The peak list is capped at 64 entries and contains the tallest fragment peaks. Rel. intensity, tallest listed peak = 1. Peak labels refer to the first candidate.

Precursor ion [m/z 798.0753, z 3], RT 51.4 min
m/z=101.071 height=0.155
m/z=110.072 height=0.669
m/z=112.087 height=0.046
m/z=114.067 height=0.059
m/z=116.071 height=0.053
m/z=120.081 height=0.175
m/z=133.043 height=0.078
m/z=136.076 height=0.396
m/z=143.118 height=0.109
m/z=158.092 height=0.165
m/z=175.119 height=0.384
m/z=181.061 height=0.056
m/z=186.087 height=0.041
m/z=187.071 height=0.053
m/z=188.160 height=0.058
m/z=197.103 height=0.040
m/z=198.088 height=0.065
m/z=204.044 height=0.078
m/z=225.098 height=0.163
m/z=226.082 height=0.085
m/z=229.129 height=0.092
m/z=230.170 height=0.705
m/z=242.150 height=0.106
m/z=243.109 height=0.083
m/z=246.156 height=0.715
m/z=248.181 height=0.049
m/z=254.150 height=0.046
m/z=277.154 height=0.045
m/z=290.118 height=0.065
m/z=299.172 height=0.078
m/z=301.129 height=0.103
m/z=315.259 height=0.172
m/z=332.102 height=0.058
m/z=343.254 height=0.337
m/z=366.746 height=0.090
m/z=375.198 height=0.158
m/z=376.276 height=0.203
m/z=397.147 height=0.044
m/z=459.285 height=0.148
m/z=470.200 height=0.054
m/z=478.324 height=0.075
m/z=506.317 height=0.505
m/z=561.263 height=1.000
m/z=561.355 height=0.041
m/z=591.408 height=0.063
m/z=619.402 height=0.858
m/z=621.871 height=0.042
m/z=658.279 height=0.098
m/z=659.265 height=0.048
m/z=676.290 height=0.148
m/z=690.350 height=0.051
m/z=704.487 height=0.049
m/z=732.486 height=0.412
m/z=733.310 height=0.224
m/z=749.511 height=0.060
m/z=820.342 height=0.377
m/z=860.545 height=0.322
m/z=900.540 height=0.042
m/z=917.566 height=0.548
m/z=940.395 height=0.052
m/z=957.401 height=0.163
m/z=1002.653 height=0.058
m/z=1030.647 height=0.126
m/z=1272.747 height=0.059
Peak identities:
y1 +R: 175.119
y2 +A: 246.156
y3 +E: 375.198
y5 +GE: 561.263
y6 +N[Deamidated]: 676.290
y7 +G: 733.310
y8 +S: 820.342
y9 +H: 957.401
b1 +[TMT6plex]-L: 343.254
b2 +Y: 506.317
b3 +L: 619.402
b4 +L: 732.486
b5 +Q: 860.545
b6 +G: 917.566
b7 +I: 1030.647
b9 +QN: 1272.747
y1-17: 158.092
y2-17: 229.129
y6-18: 658.279
y6-17: 659.265
y9-18^2: 470.200
b6-17: 900.540
a1: 315.259
a2: 478.324
a3: 591.408
a4: 704.487
a7: 1002.653
int QG: 186.087
int GE: 187.071
int HS-28: 197.103
int HS: 225.098
int LQ: 242.150
int QN: 243.109
int YL: 277.154
int LQG: 299.172
int YH: 301.129
int HSGN[Deamidated]: 397.147
imm. Q: 101.071
imm. H: 110.072
imm. R-17: 112.087
imm. Y: 136.076
whole tag: 230.170
Candidates, best first:
#1 [TMT6plex]-LYLLQGIQNYHSGN[Deamidated]GEEAR (confidence 99%)
PTMs: a TMT 6/10/11-plex tag on the N-terminus and deamidation on N14
Elemental formula: C102[13C]4H163N28[15N]O34
Precursor mass error: +0.8 ppm
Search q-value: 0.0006
Source protein: NEDD8 ultimate buster 1 (Nub1, P54729)
Protein positions: 341-359
Species: Mus musculus
Precursor neutral mass: 2391.204 Da

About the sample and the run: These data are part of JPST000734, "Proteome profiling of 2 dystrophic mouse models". The sample is from Mus musculus. The sample: strain: C57BL/6 background; material: tibialis anterior muscle; health: mixed: healthy and Duchenne muscular dystrophy models; multiplexed genotypes: wild type, mdx, mdx52 (3 mice each); fraction: IEF fraction 56. Digestion: trypsin. Data were collected with HCD fragmentation on Q Exactive.